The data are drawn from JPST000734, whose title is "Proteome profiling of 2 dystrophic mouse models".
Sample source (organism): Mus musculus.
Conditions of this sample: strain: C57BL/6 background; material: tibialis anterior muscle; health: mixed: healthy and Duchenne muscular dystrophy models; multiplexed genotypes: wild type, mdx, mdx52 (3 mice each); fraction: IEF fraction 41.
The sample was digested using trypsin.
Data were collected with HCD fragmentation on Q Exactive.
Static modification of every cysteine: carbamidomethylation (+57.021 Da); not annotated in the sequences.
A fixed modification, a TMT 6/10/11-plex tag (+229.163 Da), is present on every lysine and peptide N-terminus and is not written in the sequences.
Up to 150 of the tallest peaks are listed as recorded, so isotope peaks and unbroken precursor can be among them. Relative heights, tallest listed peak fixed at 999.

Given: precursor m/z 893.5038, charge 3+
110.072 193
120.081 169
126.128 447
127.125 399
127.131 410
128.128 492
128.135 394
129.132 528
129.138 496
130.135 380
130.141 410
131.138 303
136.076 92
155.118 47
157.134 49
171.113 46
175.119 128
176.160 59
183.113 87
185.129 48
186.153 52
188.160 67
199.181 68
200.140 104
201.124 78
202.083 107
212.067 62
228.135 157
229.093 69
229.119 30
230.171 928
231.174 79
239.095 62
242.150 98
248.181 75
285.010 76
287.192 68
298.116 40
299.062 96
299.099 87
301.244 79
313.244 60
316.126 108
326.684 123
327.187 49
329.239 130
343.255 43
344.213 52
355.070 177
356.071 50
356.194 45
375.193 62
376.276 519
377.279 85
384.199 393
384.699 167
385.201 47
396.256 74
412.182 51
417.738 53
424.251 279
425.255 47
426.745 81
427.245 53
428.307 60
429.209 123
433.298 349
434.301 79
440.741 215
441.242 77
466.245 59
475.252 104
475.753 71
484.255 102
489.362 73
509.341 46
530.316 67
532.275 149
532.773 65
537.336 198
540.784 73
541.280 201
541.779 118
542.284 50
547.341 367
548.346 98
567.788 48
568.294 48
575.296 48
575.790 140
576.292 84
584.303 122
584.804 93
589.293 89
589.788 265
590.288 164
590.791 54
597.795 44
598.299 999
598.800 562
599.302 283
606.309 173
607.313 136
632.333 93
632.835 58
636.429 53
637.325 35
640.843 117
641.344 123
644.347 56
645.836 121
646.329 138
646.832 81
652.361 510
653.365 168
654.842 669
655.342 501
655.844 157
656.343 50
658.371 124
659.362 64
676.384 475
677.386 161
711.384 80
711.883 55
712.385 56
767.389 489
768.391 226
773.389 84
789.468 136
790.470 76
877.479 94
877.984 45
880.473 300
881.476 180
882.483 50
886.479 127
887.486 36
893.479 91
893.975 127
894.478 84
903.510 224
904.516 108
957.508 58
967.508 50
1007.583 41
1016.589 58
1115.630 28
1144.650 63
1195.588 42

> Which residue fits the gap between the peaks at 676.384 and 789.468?
The gap equals 113.084 and corresponds to leucine or isoleucine (L/I), which has a residue mass of 113.084.

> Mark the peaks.
376.276 -> y1 +K, 433.298 -> y2 +G, 547.341 -> y3 +N, 676.384 -> y4 +E, 789.468 -> y5 +I, 903.510 -> y6 +N, 1016.589 -> y7 +I, 1144.650 -> y9 +GA, 287.192 -> b1 +G, 424.251 -> b2 +H, 537.336 -> b3 +L, 652.361 -> b4 +D, 326.684 -> b4++, 767.389 -> b5 +N[Deamidated], 384.199 -> b5++, 880.473 -> b6 +I, 440.741 -> b6++, 967.508 -> b7 +S, 484.255 -> b7++, 541.280 -> b8++ +N, 1195.588 -> b9 +N, 598.299 -> b9++, 654.842 -> b10++ +L, 711.384 -> b11++ +L, 530.316 -> y3-NH3, 658.371 -> y4-H2O, 659.362 -> y4-NH3, 886.479 -> y6-NH3, 375.193 -> b5-H2O++, 475.252 -> b7-H2O++, 532.275 -> b8-H2O++, 589.293 -> b9-H2O++, 589.788 -> b9-NH3++, 645.836 -> b10-H2O++, 646.329 -> b10-NH3++, 396.256 -> a2, 509.341 -> a3, 157.134 -> int AI-CO, 171.113 -> int IG, 183.113 -> int IS-H2O, 185.129 -> int AI, 200.140 -> int NL-CO, 201.124 -> int IS, 202.083 -> int SN, 228.135 -> int NL, 229.093 -> int NN, 229.119 -> int LD, 242.150 -> int IGA, 298.116 -> int SNN-H2O, 316.126 -> int SNN, 356.194 -> int GAIN, 429.209 -> int ISNN, 110.072 -> imm. H, 230.171 -> intact tag, 126.128 -> tag reporter, 127.125 -> tag reporter, 127.131 -> tag reporter, 128.128 -> tag reporter, 128.135 -> tag reporter, 129.132 -> tag reporter, 129.138 -> tag reporter, 130.135 -> tag reporter, 130.141 -> tag reporter, 131.138 -> tag reporter, 231.174 -> intact tag 13C, 327.187 -> b4++ 13C, 377.279 -> y1 13C, 384.699 -> b5++ 13C, 385.201 -> b5++ 13C2, 425.255 -> b2 13C, 434.301 -> y2 13C, 441.242 -> b6++ 13C, 475.753 -> b7-H2O++ 13C, 532.773 -> b8-H2O++ 13C, 541.779 -> b8++ 13C, 542.284 -> b8++ 13C2, 548.346 -> y3 13C, 590.288 -> b9-NH3++ 13C, 590.791 -> b9-NH3++ 13C2, 598.800 -> b9++ 13C, 599.302 -> b9++ 13C2, 646.832 -> b10-NH3++ 13C, 653.365 -> b4 13C, 655.342 -> b10++ 13C, 655.844 -> b10++ 13C2, 656.343 -> b10++ 13C3, 677.386 -> y4 13C, 711.883 -> b11++ 13C, 712.385 -> b11++ 13C2, 768.391 -> b5 13C, 790.470 -> y5 13C, 881.476 -> b6 13C, 882.483 -> b6 13C2, 887.486 -> y6-NH3 13C, 904.516 -> y6 13C

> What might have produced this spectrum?
GHLDN[Deamidated]ISNNLLIGAINIENGK [99%]

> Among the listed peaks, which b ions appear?
b1, b2, b3, b4, b5, b6, b7, b8, b9, b10 and b11.

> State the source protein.
Aconitate hydratase, mitochondrial (Aco2, Q99KI0), residues 608 to 628.

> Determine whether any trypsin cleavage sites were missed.
None were missed.

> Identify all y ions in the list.
y1, y2, y3, y4, y5, y6, y7 and y9.